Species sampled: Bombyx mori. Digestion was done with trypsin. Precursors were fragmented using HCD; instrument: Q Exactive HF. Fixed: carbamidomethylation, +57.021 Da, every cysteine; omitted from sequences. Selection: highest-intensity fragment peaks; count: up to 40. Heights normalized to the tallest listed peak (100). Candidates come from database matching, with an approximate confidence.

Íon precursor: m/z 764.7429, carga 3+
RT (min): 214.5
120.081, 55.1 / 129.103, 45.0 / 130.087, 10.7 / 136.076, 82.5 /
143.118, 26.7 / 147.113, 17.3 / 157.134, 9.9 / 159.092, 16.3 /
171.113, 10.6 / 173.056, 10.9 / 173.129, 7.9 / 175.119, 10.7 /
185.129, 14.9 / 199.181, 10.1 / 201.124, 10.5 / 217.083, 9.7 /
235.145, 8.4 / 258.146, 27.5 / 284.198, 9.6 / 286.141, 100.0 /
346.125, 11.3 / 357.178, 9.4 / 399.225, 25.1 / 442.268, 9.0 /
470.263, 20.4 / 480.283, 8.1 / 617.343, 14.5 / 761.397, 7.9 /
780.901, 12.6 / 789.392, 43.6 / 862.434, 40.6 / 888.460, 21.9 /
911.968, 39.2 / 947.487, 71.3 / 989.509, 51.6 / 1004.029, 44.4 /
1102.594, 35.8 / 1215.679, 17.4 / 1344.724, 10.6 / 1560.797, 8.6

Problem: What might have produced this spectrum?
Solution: {"DGLLAVYSEELLTVGDHYGLK": 0.99}

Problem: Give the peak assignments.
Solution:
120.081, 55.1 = unknown / 129.103, 45.0 = y1-H2O / 130.087, 10.7 = y1-NH3 / 136.076, 82.5 = Imm-Y /
143.118, 26.7 = int(GL-CO) / 147.113, 17.3 = y1 / 157.134, 9.9 = int(LA-CO) / 159.092, 16.3 = unknown /
171.113, 10.6 = int(GL) / 173.056, 10.9 = b2 / 173.129, 7.9 = int(TV-CO) / 175.119, 10.7 = unknown /
185.129, 14.9 = int(LA) / 199.181, 10.1 = unknown / 201.124, 10.5 = int(TV) / 217.083, 9.7 = int(SE) /
235.145, 8.4 = unknown / 258.146, 27.5 = a3 / 284.198, 9.6 = int(GLL) / 286.141, 100.0 = b3 /
346.125, 11.3 = int(SEE) / 357.178, 9.4 = unknown / 399.225, 25.1 = b4 / 442.268, 9.0 = a5 /
470.263, 20.4 = b5 / 480.283, 8.1 = y4 / 617.343, 14.5 = y5 / 761.397, 7.9 = unknown /
780.901, 12.6 = y14²⁺ / 789.392, 43.6 = y7 / 862.434, 40.6 = y15²⁺ / 888.460, 21.9 = y8 /
911.968, 39.2 = y16²⁺ / 947.487, 71.3 = y17²⁺ / 989.509, 51.6 = y9 / 1004.029, 44.4 = y18²⁺ /
1102.594, 35.8 = y10 / 1215.679, 17.4 = y11 / 1344.724, 10.6 = y12 / 1560.797, 8.6 = unknown

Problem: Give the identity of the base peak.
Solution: The m/z 286.141 peak is b3, meaning the first 3 residues (DGL), charge 1+.

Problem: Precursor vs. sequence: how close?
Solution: Taking 764.7301 as the calculated m/z, the error equals +16.7 ppm.

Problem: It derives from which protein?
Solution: Vitellogenin domain-containing protein (A0A8R2R577), residues 207 to 227.

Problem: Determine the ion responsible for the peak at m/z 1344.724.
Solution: m/z 1344.724 is identified as y12, representing the last 12 residues (ELLTVGDHYGLK), charge 1+.